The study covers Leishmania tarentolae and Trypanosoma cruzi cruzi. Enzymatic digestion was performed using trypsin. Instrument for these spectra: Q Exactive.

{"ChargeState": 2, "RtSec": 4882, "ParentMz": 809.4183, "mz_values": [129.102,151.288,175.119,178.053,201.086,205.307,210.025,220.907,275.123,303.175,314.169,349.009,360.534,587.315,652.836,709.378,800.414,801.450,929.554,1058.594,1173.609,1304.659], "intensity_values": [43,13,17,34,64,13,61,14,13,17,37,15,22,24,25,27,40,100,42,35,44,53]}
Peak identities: 175.119 [y1] | 201.086 [b2] | 303.175 [y2] | 314.169 [b3] | 587.315 [y10++] | 652.836 [y11++] | 709.378 [y12++] | 800.414 [precursor-H2O++] | 801.450 [y7] | 929.554 [y8] | 1058.594 [y9] | 1173.609 [y10] | 1304.659 [y11]
Suggested sequence: EAIMDEKGNLTLQR
How sure: high, 99%
Also possible: none in contention
Elemental formula: C67H116N20O24S | Calculated monoisotopic mass: 1616.8192 Da | Explained intensity: 70% | Neutral mass: 1616.822 Da | Residues whose order the peaks leave open: E1-A2, G8-L12